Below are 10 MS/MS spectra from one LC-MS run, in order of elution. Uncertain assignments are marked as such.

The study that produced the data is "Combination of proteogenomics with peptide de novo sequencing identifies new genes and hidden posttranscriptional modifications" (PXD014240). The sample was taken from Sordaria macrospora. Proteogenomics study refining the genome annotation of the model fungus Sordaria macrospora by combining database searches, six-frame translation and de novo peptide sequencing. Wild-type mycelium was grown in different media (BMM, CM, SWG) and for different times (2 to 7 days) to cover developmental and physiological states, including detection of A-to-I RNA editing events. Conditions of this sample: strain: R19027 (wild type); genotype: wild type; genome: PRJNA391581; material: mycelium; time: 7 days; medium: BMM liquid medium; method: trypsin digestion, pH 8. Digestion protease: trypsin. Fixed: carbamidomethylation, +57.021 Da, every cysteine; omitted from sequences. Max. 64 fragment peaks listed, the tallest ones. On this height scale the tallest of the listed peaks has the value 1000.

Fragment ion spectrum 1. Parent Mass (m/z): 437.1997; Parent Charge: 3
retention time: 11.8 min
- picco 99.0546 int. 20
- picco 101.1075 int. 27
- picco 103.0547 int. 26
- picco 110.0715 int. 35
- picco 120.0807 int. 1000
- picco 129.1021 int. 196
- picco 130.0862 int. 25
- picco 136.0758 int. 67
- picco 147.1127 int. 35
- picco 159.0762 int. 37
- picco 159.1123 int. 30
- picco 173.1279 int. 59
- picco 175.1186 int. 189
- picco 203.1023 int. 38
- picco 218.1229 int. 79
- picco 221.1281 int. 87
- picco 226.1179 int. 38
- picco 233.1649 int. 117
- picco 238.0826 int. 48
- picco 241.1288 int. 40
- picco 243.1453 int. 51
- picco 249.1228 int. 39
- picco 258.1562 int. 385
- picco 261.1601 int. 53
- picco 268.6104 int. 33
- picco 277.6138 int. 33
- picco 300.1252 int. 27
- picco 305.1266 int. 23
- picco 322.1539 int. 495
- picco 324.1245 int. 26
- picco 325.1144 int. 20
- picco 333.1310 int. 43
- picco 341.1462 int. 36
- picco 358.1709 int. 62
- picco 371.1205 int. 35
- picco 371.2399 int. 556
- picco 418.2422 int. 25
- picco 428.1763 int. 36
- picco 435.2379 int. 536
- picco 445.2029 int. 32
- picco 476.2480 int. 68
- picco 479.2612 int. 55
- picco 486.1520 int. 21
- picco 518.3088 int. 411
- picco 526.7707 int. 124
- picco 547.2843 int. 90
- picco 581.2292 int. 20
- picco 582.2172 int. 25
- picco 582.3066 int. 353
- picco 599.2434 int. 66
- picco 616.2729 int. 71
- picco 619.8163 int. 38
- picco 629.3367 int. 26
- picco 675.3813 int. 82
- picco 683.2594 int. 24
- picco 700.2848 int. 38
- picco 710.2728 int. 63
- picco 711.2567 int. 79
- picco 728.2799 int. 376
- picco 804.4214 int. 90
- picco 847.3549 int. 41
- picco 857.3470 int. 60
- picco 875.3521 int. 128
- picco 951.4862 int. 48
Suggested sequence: KNDSN(-17.03)GEFIM(+15.99)R
Match confidence: 70%
Alternatives: none in contention
Measured neutral mass: 1308.577 Da
Assigned peaks:
101.11  a1
120.08  imm(F)
175.12  y1
218.12  y3++
226.12  b2-NH3
233.16  internal FI-CO
243.15  b2
258.16  y2-CH4SO
261.16  internal FI
300.13  b6++
305.13  y2-NH3
322.15  y2
341.15  b3-NH3
358.17  b3
371.12  internal SN(-17.03)GE
371.24  y3-CH4SO
428.18  b4-NH3
435.24  y3
445.20  b4
518.31  y4-CH4SO
581.23  b6-H2O
582.22  b6-NH3
582.31  y4
599.24  b6
700.28  a7
710.27  b7-H2O
711.26  b7-NH3
728.28  b7
847.35  a8
857.35  b8-H2O
875.35  b8

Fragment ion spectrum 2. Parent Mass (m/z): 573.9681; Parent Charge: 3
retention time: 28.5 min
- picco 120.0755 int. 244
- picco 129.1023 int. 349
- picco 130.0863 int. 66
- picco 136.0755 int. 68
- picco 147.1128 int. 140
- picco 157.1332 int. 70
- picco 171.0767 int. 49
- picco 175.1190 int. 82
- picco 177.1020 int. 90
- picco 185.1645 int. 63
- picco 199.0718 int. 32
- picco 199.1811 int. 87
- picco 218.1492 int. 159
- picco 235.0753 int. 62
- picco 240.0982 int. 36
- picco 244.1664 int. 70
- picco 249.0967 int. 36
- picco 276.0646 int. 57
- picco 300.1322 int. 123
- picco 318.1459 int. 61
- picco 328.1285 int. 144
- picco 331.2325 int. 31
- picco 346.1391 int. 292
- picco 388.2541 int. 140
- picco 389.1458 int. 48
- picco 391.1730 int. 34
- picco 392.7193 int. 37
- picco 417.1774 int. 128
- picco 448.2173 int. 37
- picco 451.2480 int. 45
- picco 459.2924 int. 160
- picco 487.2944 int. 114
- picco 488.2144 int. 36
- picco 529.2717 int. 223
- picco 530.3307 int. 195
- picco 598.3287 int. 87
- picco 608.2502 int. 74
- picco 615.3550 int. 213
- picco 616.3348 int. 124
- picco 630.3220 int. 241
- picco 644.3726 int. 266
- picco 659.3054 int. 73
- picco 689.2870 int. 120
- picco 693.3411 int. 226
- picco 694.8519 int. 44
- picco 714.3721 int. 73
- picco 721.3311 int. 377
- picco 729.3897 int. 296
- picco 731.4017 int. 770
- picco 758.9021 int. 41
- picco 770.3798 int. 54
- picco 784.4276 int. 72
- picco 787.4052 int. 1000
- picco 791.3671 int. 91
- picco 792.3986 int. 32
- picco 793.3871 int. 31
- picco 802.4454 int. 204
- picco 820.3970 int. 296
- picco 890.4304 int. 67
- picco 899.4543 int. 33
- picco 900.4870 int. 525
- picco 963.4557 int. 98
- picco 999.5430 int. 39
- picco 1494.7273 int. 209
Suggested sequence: GFKDCLVIGN(+0.98)QSRPK
Match confidence: 75%
Alternatives: GFKDCLVIGNQ(+0.98)SRPK, 5%
Localization is not certain.
Measured neutral mass: 1718.882 Da
Assigned peaks (best match):
129.10  y1-H2O
130.09  y1-NH3
147.11  y1
177.10  a2
244.17  y2
389.15  internal DCL
448.22  b4
487.29  y4
488.21  internal DCLV
598.33  y5-NH3
608.25  b5
615.36  y5
693.34  a6
721.33  b6
770.38  y7-NH3
787.41  y7
820.40  b7
900.49  y8
999.54  y9

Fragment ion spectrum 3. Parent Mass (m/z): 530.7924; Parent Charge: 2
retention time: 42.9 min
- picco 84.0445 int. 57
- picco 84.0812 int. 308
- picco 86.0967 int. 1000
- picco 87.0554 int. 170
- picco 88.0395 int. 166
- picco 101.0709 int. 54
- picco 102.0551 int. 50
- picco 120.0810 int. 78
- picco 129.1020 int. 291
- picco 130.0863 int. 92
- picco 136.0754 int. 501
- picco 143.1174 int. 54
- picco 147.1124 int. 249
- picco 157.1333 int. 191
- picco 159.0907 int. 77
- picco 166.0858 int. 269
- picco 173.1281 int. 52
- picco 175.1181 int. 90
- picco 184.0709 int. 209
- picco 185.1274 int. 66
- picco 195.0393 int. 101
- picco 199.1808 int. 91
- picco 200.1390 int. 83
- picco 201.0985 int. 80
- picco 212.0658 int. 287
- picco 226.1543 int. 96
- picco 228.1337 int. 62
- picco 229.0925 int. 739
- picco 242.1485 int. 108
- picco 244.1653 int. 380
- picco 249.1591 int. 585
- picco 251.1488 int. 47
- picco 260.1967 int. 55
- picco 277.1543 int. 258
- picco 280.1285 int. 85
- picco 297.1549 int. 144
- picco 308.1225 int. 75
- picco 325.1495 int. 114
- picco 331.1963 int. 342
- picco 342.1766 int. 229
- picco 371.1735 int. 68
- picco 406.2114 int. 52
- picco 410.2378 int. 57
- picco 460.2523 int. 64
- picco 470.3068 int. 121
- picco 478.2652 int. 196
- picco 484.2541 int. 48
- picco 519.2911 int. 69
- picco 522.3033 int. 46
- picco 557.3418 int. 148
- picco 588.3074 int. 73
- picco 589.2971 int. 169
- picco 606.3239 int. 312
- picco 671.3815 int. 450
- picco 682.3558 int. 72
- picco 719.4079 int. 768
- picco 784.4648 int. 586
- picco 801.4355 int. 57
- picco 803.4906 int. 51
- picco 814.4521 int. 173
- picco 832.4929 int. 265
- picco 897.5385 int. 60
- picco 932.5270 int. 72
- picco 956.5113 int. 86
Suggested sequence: NNILQFSPK
Match confidence: 99%
Alternatives: none in contention
Modified residues: none | Measured neutral mass: 1059.570 Da | Peptide ends: one end was not made by the enzyme
Assigned peaks:
84.04  imm(Q-NH3)
84.08  imm(K-NH3)
86.10  imm(L/I)
87.06  a1
101.07  imm(Q)
120.08  imm(F)
129.10  y1-H2O
130.09  y1-NH3
147.11  y1
200.14  internal NI-CO
201.10  a2
212.07  b2-NH3
226.15  y2-H2O
228.13  internal NI
229.09  b2
242.15  internal LQ
244.17  y2
325.15  b3-NH3
331.20  y3
342.18  b3
460.25  y4-H2O
478.27  y4
588.31  y5-H2O
589.30  y5-NH3
606.32  y5
719.41  y6
832.49  y7

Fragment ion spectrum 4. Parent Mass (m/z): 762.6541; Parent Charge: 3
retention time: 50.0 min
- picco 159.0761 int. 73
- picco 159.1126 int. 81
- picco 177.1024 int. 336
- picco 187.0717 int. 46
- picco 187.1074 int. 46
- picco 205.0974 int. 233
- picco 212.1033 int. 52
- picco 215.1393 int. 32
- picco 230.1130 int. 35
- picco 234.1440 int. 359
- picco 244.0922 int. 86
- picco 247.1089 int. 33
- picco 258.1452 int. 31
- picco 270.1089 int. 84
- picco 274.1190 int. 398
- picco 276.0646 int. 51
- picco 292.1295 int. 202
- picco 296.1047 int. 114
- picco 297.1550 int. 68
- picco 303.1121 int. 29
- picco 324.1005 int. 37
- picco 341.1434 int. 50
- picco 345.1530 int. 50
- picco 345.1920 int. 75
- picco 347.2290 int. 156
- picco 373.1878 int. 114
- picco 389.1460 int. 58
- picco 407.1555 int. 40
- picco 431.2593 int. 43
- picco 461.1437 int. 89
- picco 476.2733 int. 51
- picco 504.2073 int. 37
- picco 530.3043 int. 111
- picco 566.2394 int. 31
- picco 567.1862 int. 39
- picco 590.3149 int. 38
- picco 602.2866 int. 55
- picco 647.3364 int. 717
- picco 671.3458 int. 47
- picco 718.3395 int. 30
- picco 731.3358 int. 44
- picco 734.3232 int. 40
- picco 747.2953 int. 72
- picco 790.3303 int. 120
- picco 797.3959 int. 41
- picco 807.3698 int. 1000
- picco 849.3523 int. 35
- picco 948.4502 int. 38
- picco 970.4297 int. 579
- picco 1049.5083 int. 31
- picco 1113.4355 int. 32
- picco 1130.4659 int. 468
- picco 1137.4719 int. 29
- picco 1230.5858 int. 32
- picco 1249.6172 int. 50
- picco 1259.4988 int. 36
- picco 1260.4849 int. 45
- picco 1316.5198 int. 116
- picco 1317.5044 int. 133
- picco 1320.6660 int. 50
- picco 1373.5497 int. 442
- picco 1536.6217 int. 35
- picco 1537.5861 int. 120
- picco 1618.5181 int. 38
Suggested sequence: GFSVAGTEYGGECYCGNELSK isolated at M+1
Match confidence: 99%
Alternatives: none in contention
Modified residues: only the fixed ones | Measured neutral mass: 2284.940 Da (M+1 peak)
Assigned peaks:
159.08  internal GT
159.11  internal SV-CO
177.10  a2
187.07  internal GE
187.11  internal SV
205.10  b2
212.10  internal AGT-H2O
230.11  internal AGT
234.14  y2
244.09  internal NE
258.15  internal SVA
274.12  b3-H2O
292.13  b3
296.10  internal CY-CO
324.10  internal CY
347.23  y3
373.19  b4-H2O
407.16  internal EYGG
461.14  internal CGNE
476.27  y4
590.31  y5
602.29  b7-H2O
647.34  y6
731.34  b8-H2O
790.33  y7-NH3
807.37  y7
970.43  y8
1113.44  y9-NH3
1130.47  y9
1137.47  b12-H2O
1259.50  y10
1316.52  y11
1373.55  y12
1536.62  y13

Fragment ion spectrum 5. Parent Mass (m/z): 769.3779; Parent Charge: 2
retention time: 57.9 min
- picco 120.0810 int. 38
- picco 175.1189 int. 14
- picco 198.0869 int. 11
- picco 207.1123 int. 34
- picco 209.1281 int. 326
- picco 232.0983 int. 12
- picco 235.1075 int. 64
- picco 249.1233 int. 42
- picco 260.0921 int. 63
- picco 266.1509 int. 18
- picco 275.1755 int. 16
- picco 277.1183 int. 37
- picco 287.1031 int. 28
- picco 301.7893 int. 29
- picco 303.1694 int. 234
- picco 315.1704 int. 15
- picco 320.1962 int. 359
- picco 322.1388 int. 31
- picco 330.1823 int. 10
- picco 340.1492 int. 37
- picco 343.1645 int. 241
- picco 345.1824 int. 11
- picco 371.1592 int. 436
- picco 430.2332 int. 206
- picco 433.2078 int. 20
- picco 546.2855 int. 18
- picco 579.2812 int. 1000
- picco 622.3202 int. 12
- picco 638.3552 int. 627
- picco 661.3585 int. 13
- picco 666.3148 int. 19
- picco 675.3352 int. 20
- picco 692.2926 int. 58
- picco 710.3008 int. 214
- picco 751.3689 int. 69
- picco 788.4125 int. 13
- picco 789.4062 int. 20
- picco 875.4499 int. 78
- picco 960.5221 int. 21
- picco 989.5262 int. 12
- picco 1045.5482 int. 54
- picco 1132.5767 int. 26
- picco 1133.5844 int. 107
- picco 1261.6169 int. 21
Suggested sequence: FEQ(+0.98)SGLSLEELER
Match confidence: 55%
Alternatives: FEQSGLSLEELER isolated at M+1, 35%
The extra dalton could be deamidation or an isotope peak.
Measured neutral mass: 1536.741 Da
Assigned peaks (best match):
120.08  imm(F)
175.12  y1
249.12  a2
277.12  b2
546.29  y4
622.32  y11-H2O++
675.34  y5
788.41  y6
875.45  y7
1045.55  y9
1132.58  y10
1261.62  y11

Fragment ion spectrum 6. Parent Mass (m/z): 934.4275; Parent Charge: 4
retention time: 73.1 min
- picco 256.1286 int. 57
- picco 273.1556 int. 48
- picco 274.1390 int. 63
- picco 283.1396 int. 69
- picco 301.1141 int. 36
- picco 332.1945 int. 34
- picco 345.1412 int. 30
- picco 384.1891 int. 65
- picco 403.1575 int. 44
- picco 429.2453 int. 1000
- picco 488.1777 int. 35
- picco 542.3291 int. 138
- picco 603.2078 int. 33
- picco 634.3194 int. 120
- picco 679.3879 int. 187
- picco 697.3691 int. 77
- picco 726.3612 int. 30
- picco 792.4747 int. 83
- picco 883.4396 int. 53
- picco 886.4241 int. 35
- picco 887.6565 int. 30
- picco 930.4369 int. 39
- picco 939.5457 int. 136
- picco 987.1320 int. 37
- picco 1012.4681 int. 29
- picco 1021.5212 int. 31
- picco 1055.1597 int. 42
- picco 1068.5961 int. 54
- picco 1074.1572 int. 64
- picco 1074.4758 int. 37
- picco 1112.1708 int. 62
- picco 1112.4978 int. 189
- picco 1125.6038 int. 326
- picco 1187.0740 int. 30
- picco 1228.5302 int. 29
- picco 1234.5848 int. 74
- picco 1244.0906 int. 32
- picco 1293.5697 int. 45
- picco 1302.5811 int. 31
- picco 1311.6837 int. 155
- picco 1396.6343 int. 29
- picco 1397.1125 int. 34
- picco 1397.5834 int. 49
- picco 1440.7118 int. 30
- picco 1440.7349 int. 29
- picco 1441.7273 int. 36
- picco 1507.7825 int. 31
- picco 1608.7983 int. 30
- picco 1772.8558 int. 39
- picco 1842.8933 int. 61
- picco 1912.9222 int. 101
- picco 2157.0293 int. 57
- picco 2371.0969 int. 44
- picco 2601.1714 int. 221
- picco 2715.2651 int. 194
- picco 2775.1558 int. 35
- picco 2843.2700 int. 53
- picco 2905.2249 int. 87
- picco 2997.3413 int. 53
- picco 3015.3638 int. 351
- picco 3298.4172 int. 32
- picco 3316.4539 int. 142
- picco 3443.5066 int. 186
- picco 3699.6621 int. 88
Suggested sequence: TATQNGFGNELDDNTDKAAN(+0.98)TDEWGEFLHIPGQK
Match confidence: 75%
Alternatives: TATQN(+0.98)GFGNELDDNTDKAANTDEWGEFLHIPGQK, 10%; TATQNGFGNELDDN(+0.98)TDKAANTDEWGEFLHIPGQK, 5%
Localization is not certain.
Measured neutral mass: 3733.681 Da
Assigned peaks (best match):
256.13  b3-H2O
274.14  b3
283.14  internal PGQ
301.11  internal GNE
332.19  y3
384.19  b4-H2O
429.25  y4
488.18  internal DEWG
542.33  y5
679.39  y6
792.47  y7
886.42  y15++
939.55  y8
1021.52  y18++
1068.60  y9
1125.60  y10
1244.09  y22++
1311.68  y11
1440.73  y12
1441.73  y12 isotope
1842.89  y16
2157.03  y19
2715.27  y24
2997.34  y27-H2O
3015.36  y27
3316.45  y30-NH3
3443.51  b32-NH3

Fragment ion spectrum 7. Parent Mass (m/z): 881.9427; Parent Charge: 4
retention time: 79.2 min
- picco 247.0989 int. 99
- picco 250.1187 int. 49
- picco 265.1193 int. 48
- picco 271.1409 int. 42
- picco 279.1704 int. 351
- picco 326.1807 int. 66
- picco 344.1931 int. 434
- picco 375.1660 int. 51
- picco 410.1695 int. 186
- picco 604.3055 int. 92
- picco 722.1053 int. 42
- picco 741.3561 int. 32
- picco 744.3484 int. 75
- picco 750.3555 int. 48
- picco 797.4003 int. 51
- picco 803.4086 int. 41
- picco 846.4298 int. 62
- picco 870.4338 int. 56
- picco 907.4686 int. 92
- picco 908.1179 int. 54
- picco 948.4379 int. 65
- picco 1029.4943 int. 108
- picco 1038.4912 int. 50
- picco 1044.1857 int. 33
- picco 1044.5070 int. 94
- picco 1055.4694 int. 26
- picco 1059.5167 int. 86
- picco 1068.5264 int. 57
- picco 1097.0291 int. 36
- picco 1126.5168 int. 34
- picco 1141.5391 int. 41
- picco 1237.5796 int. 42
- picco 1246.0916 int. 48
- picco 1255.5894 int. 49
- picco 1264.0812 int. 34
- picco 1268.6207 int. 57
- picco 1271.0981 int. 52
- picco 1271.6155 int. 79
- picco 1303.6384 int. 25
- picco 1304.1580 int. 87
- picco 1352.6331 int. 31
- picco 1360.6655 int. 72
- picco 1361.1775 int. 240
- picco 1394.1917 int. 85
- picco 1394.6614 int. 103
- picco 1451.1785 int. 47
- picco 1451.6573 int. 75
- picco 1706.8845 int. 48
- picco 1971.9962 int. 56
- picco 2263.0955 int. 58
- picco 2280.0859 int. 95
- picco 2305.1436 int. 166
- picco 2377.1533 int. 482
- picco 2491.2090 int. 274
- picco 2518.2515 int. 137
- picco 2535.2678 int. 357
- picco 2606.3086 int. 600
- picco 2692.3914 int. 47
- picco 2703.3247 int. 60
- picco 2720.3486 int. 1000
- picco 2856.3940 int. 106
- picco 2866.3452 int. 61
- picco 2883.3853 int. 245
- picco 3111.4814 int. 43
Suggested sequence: TKNPYPNVDAHSGVLLQHYGLTEANYYTVLF
Match confidence: 90%
Alternatives: none in contention
Modified residues: none | Measured neutral mass: 3523.742 Da | Peptide ends: one end was not made by the enzyme
Assigned peaks:
265.12  internal YT
279.17  y2
326.18  b3-H2O
344.19  b3
375.17  internal NPY
604.31  b5
797.40  b15++
907.47  b25+++
1029.49  b9
1059.52  b19-NH3++
1237.58  b11
1303.64  b24++
1360.67  b25++
1706.88  b16
1972.00  b18
2305.14  b21
2518.25  b23-NH3
2535.27  b23
2606.31  b24
2692.39  y24-H2O
2703.32  b25-NH3
2720.35  b25
2866.35  b26-NH3
2883.39  b26

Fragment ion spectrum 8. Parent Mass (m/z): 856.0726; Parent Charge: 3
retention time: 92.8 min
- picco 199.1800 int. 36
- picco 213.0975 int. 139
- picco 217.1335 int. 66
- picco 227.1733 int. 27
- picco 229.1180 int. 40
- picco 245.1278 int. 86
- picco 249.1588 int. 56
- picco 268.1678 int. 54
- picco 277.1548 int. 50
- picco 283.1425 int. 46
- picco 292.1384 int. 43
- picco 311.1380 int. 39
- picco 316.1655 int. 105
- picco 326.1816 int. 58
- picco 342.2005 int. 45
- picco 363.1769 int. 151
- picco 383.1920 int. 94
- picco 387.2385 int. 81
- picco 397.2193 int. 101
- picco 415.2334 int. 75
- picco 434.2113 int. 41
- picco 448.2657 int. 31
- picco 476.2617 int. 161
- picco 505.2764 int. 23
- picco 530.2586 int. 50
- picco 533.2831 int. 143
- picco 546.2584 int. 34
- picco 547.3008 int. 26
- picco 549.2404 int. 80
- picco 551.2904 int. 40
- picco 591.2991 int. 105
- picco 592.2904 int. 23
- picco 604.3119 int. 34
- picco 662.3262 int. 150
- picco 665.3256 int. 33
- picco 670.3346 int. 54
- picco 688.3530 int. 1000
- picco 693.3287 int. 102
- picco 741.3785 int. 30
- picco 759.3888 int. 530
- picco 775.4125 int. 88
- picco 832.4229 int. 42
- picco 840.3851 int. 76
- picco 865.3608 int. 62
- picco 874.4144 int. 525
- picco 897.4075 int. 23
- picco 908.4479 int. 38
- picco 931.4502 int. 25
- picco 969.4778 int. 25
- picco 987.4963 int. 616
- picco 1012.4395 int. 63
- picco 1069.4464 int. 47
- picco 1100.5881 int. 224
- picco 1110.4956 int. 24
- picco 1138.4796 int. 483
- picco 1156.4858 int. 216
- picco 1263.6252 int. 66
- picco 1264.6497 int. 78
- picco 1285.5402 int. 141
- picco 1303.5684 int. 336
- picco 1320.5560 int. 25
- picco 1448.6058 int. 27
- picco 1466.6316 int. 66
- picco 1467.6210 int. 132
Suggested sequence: FPAVDYFGDGSFYLLDAPGHAIGH
Match confidence: 95%
Alternatives: none in contention
Modified residues: none | Measured neutral mass: 2565.196 Da | Peptide ends: one end was not made by the enzyme
Assigned peaks:
199.18  internal LL-CO
213.10  y2
217.13  a2
227.17  internal LL
229.12  internal LD
245.13  b2
249.16  internal YL-CO
277.15  internal YL
283.14  internal YF-CO
292.14  internal PGH
311.14  internal YF
316.17  b3
326.18  y3
342.20  internal LLD
363.18  internal APGH
383.19  internal PAVD
387.24  a4
397.22  y4
415.23  b4
476.26  internal PGHAI
530.26  b5
533.28  internal PGHAIG
546.26  internal PAVDY
591.30  y6
665.33  a6
688.35  y7
693.33  b6
759.39  y8
840.39  b7
874.41  y9
897.41  b8
969.48  y10-H2O
987.50  y10
1012.44  b9
1069.45  b10
1100.59  y11
1138.48  b11-H2O
1156.49  b11
1285.54  b12-H2O
1303.57  b12
1448.61  b13-H2O
1466.63  b13

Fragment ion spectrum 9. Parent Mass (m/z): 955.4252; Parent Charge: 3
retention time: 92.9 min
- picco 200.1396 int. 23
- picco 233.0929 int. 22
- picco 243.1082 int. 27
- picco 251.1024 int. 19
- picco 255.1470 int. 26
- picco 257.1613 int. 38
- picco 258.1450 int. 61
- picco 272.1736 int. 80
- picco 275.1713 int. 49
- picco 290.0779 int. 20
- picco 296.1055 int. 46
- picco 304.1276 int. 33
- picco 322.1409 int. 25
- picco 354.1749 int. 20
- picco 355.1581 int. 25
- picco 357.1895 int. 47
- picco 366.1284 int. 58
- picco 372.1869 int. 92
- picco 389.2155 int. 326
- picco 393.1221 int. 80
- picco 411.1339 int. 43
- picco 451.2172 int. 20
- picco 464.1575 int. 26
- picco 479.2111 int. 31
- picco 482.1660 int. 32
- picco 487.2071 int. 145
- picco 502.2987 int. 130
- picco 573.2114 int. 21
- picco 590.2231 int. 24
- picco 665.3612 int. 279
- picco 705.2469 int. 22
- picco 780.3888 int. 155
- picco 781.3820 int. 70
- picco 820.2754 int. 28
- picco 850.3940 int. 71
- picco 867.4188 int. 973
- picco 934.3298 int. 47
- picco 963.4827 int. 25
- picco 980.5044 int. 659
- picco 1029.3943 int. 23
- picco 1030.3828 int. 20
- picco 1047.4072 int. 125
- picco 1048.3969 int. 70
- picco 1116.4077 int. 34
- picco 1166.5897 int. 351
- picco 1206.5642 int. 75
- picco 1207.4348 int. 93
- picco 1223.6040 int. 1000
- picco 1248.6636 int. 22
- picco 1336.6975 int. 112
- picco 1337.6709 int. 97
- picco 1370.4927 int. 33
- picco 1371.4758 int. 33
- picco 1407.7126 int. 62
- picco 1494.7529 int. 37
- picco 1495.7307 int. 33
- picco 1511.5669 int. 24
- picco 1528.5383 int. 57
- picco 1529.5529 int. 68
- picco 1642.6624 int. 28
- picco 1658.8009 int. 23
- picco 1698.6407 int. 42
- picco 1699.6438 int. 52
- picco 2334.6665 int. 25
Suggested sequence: GKCEDDN(+0.98)NLCYSALGWISDYLNQK
Match confidence: 95%
Alternatives: none in contention
Modified residues: deamidation on N7 | Measured neutral mass: 2863.254 Da
Assigned peaks:
233.09  internal YS-H2O
243.11  internal NQ
251.10  internal YS
257.16  y2-H2O
258.15  y2-NH3
275.17  y2
290.08  internal CE
304.13  internal YSA-H2O
322.14  internal YSA
357.19  internal LGW
366.13  internal SDY
372.19  y3-NH3
389.22  y3
393.12  internal CYS-H2O
411.13  internal CYS
479.21  internal ISDY
502.30  y4
590.22  b5
665.36  y5
705.25  b6
780.39  y6
820.28  b7
850.39  y7-NH3
867.42  y7
934.33  b8
963.48  y8-NH3
980.50  y8
1029.39  b9-H2O
1030.38  b9-NH3
1047.41  b9
1166.59  y9
1206.56  y10-NH3
1207.43  b10
1223.60  y10
1336.70  y11
1370.49  b11
1407.71  y12
1494.75  y13
1511.57  b13-NH3
1528.54  b13
1529.55  b13 isotope
1698.64  b15
1699.64  b15 isotope

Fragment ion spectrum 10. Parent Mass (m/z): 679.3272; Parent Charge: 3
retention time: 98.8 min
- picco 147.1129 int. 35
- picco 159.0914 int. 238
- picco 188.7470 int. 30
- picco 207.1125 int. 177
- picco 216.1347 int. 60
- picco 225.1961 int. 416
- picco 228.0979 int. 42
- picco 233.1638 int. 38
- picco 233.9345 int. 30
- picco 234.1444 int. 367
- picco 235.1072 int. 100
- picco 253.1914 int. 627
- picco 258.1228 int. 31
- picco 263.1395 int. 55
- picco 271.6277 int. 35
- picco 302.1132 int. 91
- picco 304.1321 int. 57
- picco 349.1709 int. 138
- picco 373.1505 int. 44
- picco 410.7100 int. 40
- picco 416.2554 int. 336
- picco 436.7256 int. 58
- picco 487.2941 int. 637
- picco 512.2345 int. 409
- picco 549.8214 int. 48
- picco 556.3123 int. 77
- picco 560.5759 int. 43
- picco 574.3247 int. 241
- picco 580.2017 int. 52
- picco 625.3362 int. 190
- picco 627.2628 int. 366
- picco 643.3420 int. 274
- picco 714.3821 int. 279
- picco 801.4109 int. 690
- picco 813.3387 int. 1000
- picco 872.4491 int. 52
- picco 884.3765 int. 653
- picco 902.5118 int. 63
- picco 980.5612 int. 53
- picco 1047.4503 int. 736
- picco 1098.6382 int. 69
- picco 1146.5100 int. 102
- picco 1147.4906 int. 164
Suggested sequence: (+26.02)-ILYASSASAVYAWDYDSK
Match confidence: 90%
Alternatives: none in contention
Modified residues: an acetaldehyde adduct on the N-terminus | Measured neutral mass: 2034.960 Da
Assigned peaks:
147.11  y1
159.09  imm(W)
207.11  internal YA-CO
216.13  y2-H2O
225.20  a2
234.14  y2
235.11  internal YA
253.19  b2
258.12  internal AW
263.14  internal VY
302.11  internal WD
349.17  y3
373.15  internal AWD
416.26  b3
487.29  b4
512.23  y4
556.31  b5-H2O
574.32  b5
580.20  internal WDYD
627.26  y5
643.34  b6-H2O
714.38  b7-H2O
801.41  b8-H2O
813.34  y6
872.45  b9-H2O
884.38  y7
1047.45  y8
1146.51  y9